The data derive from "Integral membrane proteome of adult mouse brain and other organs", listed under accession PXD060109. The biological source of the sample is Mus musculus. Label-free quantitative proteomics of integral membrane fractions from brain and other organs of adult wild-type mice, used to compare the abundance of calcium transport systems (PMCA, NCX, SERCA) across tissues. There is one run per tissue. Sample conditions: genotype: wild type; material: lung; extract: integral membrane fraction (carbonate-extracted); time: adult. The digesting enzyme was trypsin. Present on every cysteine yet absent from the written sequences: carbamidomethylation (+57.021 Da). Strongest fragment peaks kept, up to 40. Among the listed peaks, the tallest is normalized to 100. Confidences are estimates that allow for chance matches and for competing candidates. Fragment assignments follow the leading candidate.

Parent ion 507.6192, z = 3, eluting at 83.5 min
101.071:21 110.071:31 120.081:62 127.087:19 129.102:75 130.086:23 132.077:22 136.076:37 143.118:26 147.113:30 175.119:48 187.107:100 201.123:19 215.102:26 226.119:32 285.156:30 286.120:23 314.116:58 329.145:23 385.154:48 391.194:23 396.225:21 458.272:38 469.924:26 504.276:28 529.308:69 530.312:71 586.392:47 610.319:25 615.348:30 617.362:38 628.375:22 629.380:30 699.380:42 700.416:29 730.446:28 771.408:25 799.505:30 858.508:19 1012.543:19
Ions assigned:
mz,ion
147.113,y1 +K
699.380,y6
1012.543,y9 +VDV
469.924,y13^3+
129.102,y1-H2O
130.086,y1-NH3
101.071,imm Q
110.071,imm H
Candidate sequences:
1. IPQAVVDVSSHLQK [60%]
Measured neutral mass: 1519.836 Da
Likely interfering peptide: GVQLLLSER/2 at m/z 507.80, with y1 175.119, b3 285.156, y3 391.194, y4 504.276, y5 617.362, y6 730.446, y7 858.508